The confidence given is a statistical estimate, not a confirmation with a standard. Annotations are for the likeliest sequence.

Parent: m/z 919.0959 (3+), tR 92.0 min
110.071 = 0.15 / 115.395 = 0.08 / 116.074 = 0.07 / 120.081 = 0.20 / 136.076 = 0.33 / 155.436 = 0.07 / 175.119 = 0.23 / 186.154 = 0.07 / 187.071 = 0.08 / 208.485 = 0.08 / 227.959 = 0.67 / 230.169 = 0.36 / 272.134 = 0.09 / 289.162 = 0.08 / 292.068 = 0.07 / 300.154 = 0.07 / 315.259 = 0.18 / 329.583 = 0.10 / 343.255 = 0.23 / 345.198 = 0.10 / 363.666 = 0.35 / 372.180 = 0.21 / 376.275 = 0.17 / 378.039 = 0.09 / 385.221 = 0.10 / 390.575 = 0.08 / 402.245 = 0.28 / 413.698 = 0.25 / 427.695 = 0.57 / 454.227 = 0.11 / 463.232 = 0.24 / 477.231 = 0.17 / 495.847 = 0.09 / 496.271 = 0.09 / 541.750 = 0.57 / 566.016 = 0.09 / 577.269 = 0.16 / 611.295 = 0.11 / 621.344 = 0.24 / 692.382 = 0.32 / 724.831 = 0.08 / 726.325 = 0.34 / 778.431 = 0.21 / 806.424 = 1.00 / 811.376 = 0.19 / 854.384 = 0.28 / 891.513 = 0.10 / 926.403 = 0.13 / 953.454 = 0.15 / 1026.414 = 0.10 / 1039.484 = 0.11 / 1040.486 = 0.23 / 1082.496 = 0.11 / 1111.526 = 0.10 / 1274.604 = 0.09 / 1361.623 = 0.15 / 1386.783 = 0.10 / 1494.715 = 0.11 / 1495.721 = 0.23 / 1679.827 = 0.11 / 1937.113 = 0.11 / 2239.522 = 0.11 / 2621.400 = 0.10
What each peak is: 175.119 = y1, 289.162 = y2, 402.245 = y3, 811.376 = y6, 926.403 = y7, 1039.484 = y8, 496.271 = b2, 611.295 = b3, 726.325 = b4, 363.666 = b4 2+, 854.384 = b5, 427.695 = b5 2+, 953.454 = b6, 477.231 = b6 2+, 1082.496 = b7, 541.750 = b7 2+, 577.269 = b8 2+, 272.134 = y2-NH3, 385.221 = y3-NH3, 300.154 = int(VEA), 110.071 = H immonium, 136.076 = Y immonium, 230.169 = whole tag
Interpretation: [+229.1629]-EHDDQVEAELSYALDMYDLNR
Confidence in the match: confident, 99%
Precursor mass error: +0.5 ppm
Cleavages seen: 13 of 20
Precursor neutral mass: 2754.266 Da
Residues the ladder does not order: E1-H2, E9-A13, M16-D18

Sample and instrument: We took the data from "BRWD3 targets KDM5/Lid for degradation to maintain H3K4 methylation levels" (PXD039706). The sample analysed here came from Drosophila melanogaster. Recorded for this sample: material: embryos; time: 18-24 h after egg laying; extract: anti-HA immunoprecipitation; mixed conditions: BRWD3-HA IP and Oregon-R control IP, 3 replicates each. Protein digestion was performed with trypsin. MS instrument: Orbitrap Fusion | fragmentation: HCD.